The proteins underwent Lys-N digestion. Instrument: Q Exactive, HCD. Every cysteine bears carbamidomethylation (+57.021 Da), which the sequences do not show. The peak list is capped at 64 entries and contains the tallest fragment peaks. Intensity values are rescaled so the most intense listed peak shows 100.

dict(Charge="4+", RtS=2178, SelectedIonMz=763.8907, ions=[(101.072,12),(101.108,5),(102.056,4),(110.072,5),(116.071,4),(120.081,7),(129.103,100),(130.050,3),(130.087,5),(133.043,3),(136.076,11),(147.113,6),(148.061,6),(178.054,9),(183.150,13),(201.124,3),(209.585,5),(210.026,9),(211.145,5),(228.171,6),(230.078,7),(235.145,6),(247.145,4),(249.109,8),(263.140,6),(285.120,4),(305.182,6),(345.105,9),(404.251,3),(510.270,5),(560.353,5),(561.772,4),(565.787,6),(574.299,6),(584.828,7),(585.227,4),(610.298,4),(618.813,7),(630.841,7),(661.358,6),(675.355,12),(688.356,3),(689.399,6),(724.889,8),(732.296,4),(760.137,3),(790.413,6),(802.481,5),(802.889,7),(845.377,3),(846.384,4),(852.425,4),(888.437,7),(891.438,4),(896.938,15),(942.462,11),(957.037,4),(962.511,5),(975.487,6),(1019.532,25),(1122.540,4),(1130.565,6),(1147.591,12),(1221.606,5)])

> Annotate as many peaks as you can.
147.113 = y1 | 305.182 = y3 | 404.251 = y4 | 560.353 = y5 | 689.399 = y6 | 802.481 = y7 | 962.511 = y8 | 1019.532 = y9 | 510.270 = y9(2+) | 1147.591 = y10 | 574.299 = y10(2+) | 630.841 = y11(2+) | 688.356 = y12(2+) | 802.889 = y14(2+) | 852.425 = y15(2+) | 942.462 = y24(3+) | 975.487 = y25(3+) | 228.171 = b2 | 618.813 = b10(2+) | 675.355 = b11(2+) | 724.889 = b12(2+) | 896.938 = b15(2+) | 129.103 = y1-H2O | 130.087 = y1-NH3 | 116.071 = y2-NH3(2+) | 1130.565 = y10-NH3 | 565.787 = y10-NH3(2+) | 211.145 = b2-NH3 | 610.298 = b10-NH3(2+) | 101.108 = a1 | 230.078 = ND internal | 235.145 = VY-CO internal | 263.140 = VY internal | 345.105 = NDD internal | 101.072 = imm Q | 102.056 = imm E | 133.043 = imm C(cam) | 136.076 = imm Y

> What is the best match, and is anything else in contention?
1) KVYVSRQCTNLVNDDIQGCIERVGTK	confident

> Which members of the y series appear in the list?
y1, y3, y4, y5, y6, y7, y8, y9, y10, y11, y12, y14, y15, y24 and y25.

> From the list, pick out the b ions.
b2, b10, b11, b12 and b15.

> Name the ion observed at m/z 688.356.
For m/z 688.356, the assignment is y12(2+): the last 12 residues (DIQGCIERVGTK), charge 2+.